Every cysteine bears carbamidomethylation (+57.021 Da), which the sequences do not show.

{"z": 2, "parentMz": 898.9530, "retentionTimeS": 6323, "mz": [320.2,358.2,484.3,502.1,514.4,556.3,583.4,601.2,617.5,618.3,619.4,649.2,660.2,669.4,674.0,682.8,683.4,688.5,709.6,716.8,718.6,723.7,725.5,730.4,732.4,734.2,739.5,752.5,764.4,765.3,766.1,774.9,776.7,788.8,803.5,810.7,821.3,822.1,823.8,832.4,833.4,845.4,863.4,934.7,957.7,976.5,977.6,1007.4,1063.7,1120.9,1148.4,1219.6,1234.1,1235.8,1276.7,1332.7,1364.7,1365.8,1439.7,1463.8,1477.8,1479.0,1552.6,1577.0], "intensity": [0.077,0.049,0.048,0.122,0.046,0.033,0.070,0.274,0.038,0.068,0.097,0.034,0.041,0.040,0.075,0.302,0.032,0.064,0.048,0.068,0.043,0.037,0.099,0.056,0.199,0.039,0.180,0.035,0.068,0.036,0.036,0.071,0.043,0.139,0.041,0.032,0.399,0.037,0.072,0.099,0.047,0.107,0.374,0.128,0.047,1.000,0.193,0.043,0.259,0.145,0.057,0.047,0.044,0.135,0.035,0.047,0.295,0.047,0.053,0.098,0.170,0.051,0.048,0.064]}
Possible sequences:
* MLLYKDVISGDELVSD - 99%
Modified residues: none; Elemental formula: C79H129N17O28S; Theoretical neutral mass: 1795.8914 Da; Error: +0.0 ppm; Matched intensity: 65%; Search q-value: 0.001; Protein: Translationally-controlled tumor protein homolog (p23fy, Q10344); Species: Schizosaccharomyces pombe; Observed mass: 1795.891 Da; Peptide ends: one end was not made by the enzyme
Identified fragments:
b8	976.5
y8	821.3
b7	863.4
b12++	682.8
b12	1364.7
b9	1063.7
b8 iso1	977.6
b13++	739.5
b13	1477.8
b10	1120.9
b14++	788.8
b11	1235.8
y9	934.7
b7-H2O	845.4
b15++	832.4
y3	320.2
b6	764.4
b14	1577.0
y13	1439.7
b3	358.2
b12 iso1	1365.8
y8-H2O	803.5
y7	734.2
y8 iso1	822.1
b6 iso1	765.3
y12	1276.7

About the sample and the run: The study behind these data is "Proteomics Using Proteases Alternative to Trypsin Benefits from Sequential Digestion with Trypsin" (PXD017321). The biological material was derived from Schizosaccharomyces pombe OY26. Recorded for this sample: strain: oy26; material: whole cell lysate; extract: in-gel digest with GluC. The protease here was Glu-C. MS instrument: LTQ Orbitrap Elite | fragmentation: CID. MS2 resolution: low (0.5 m/z tolerance).